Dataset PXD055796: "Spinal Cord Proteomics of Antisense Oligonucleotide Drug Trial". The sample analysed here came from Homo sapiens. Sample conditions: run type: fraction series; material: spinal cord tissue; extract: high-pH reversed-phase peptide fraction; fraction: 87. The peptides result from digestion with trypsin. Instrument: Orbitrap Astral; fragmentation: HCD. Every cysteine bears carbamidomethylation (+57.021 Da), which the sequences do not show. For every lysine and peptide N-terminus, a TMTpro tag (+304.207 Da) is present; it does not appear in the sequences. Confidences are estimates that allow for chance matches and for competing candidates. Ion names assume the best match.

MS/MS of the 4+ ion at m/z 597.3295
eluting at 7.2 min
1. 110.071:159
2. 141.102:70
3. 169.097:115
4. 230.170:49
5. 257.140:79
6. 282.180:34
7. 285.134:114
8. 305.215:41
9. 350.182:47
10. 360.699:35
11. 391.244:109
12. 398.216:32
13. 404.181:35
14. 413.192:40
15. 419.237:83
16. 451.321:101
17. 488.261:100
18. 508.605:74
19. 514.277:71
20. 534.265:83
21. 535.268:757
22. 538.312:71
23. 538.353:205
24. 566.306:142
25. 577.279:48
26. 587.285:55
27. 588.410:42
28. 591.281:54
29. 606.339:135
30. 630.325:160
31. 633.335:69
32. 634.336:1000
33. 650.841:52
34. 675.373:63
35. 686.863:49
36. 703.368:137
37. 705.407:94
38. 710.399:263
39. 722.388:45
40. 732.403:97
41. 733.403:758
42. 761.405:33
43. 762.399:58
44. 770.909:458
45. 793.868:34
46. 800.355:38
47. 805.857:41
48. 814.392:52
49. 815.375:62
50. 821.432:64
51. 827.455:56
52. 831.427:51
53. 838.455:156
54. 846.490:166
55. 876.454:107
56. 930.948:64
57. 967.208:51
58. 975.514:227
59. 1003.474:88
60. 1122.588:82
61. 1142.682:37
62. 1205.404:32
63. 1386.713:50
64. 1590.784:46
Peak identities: H immonium = 110.071, PA-CO internal = 141.102, PA internal = 169.097, HF-CO internal = 257.140, LPA internal = 282.180, HF internal = 285.134, cleaved tag = 305.215, LHF internal = 398.216, FHQ internal = 413.192, PALH internal = 419.237, y1 = 451.321, y6^2+ = 488.261, y11^3+ = 514.277, b2 = 535.268, y2 = 538.353, PALHF internal = 566.306, a3 = 606.339, y8^2+ = 630.325, b3 = 634.336, y9^2+ = 686.863, PALHFH internal = 703.368, a4 = 705.407, y4 = 710.399, y10^2+ = 722.388, b4 = 733.403, y11-NH3^2+ = 762.399, y11^2+ = 770.909, y5-NH3 = 821.432, y12^2+ = 827.455, y5 = 838.455, b5 = 846.490, y6 = 975.514, y7 = 1122.588
Match: DDVVLPALHFHQGDSK
Estimated confidence: 0.99
Other possibilities: n/a
Chemical formula: C95[13C]14H170N24[15N]4O31
Calculated mass: 2385.2938 Da
Precursor error: -2.0 ppm
Explained intensity: 77%
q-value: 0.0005
Neutral mass: 2385.289 Da
Residues whose order the peaks leave open: D1-D2, G13-D14